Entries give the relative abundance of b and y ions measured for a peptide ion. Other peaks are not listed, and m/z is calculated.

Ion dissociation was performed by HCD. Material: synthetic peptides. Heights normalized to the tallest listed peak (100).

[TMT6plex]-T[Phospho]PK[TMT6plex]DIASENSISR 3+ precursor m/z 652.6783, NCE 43
175.119, 100 y1
262.151, 22 y2
375.235, 11 y3
411.184, 39 b1
462.267, 16 y4
490.765, 17 b4++
547.307, 9 b5++
576.310, 44 y5
582.825, 7 b6++
705.353, 12 y6
724.899, 6 y11++
773.425, 80 y12++
792.385, 28 y7
863.422, 45 y8
976.506, 60 y9
1091.533, 21 y10

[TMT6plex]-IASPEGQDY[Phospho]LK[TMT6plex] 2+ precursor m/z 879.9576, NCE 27
343.254, 73 b1
376.276, 46 y1
414.291, 66 b2
489.360, 9 y2
501.323, 100 b3
598.376, 4 b4
629.800, 11 y8++
673.316, 6 y9++
727.419, 37 b5
732.389, 39 y3
784.440, 6 b6
847.416, 10 y4
912.499, 7 b7
1027.526, 24 b8
1032.496, 27 y6
1258.592, 38 y8
1270.555, 2 b9
1345.624, 16 y9
1383.640, 8 b10
1416.661, 22 y10

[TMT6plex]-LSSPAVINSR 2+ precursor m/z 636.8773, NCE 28
175.119, 27 y1
262.151, 11 y2
343.254, 100 b1
376.194, 7 y3
430.286, 33 b2
489.278, 6 y4
517.318, 53 b3
614.371, 5 b4
685.408, 46 b5
756.436, 49 y7
784.477, 60 b6
843.468, 24 y8
897.561, 33 b7
930.500, 71 y9
1011.604, 12 b8
1098.636, 12 b9

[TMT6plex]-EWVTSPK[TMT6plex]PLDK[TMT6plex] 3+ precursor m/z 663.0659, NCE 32
359.213, 25 b1
376.276, 50 y1
578.379, 50 y6++
621.895, 25 y7++
643.879, 100 b7++
672.419, 25 y8++
701.440, 75 y4
806.461, 75 b10++
814.992, 50 y10++

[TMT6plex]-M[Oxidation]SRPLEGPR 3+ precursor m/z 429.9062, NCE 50
136.589, 2 y2++
175.119, 82 y1
272.172, 15 y2
329.193, 100 y3
334.690, 6 y6++
377.206, 6 b1
412.741, 18 y7++
415.741, 2 b5++
456.257, 9 y8++
458.236, 35 y4
480.263, 2 b6++
571.320, 32 y5
668.373, 73 y6

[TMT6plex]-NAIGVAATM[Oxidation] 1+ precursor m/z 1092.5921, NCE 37
166.053, 3 y1
267.101, 4 y2
344.213, 44 b1
415.250, 95 b2
528.334, 53 b3
585.356, 100 b4
684.424, 52 b5
755.461, 37 b6
826.498, 13 b7
927.546, 3 b8